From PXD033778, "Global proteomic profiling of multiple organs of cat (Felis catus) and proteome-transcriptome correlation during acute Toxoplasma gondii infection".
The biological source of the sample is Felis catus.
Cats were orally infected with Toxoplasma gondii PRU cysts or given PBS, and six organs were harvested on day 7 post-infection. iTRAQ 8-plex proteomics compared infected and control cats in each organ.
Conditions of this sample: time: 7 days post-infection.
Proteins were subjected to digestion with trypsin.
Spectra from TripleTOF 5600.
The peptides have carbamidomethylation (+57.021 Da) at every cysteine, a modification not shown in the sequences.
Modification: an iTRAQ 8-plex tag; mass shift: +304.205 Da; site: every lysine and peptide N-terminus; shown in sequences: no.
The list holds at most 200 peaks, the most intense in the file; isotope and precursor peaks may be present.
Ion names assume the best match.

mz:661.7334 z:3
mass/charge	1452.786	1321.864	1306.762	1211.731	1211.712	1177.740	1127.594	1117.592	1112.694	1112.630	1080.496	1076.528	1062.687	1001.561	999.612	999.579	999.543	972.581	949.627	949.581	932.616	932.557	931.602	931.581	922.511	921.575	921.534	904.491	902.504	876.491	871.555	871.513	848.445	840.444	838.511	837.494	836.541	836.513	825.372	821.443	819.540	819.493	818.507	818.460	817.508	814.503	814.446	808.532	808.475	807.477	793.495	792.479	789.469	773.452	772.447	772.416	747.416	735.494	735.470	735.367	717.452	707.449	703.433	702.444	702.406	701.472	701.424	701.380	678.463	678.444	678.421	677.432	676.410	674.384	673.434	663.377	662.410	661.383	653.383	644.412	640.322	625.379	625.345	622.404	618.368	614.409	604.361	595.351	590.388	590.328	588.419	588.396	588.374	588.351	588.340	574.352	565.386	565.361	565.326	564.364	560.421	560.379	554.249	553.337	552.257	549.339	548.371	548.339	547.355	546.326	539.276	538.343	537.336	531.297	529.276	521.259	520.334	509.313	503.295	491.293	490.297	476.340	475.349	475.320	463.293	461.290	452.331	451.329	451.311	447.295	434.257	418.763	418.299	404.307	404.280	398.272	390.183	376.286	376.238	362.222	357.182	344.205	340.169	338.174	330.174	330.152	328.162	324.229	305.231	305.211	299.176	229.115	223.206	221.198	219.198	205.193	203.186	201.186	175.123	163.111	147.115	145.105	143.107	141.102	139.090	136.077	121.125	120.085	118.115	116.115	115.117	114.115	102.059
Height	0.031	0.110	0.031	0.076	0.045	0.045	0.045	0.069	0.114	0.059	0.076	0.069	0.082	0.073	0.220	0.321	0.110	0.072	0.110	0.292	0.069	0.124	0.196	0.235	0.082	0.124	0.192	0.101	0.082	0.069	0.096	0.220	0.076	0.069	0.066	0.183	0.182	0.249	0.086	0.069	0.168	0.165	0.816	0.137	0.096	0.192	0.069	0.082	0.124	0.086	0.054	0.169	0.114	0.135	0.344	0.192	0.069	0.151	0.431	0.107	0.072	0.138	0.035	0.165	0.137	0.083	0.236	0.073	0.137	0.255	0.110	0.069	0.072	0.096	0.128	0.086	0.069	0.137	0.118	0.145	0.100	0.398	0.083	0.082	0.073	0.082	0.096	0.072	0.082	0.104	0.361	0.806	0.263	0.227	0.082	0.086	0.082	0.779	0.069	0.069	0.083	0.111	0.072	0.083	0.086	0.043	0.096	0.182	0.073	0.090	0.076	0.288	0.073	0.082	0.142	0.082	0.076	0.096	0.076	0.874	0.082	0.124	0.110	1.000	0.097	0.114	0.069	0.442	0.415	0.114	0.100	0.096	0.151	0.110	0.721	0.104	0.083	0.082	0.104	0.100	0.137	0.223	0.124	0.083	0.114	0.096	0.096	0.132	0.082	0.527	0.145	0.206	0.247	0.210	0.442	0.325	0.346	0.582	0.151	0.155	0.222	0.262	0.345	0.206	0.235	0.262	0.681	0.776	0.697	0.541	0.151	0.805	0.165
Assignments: 451.311 -> y1, 565.361 -> y2, 678.444 -> y3, 807.477 -> y4, 921.534 -> y5, 574.352 -> y7²⁺, 404.280 -> b1, 475.320 -> b2, 588.396 -> b3, 735.470 -> b4, 836.513 -> b5, 1062.687 -> b7, 548.339 -> y2-NH3, 789.469 -> y4-H2O, 904.491 -> y5-NH3, 717.452 -> b4-H2O, 818.507 -> b5-H2O, 931.602 -> b6-H2O, 376.286 -> a1, 305.211 -> cleaved tag, 114.115 -> reporter, 115.117 -> reporter, 116.115 -> reporter, 118.115 -> reporter, 549.339 -> y2-NH3 13C
Peptide call: VAIFTLINEINK
Assignment confidence: 0.99
Calculated mass: 1982.2026 Da; Mass error: -12.2 ppm; Bond coverage: 10 of 11; From protein: Tripartite motif containing 33 (TRIM33, A0ABI7Y3B2); Residues: 364-375; Residues whose order the peaks leave open: none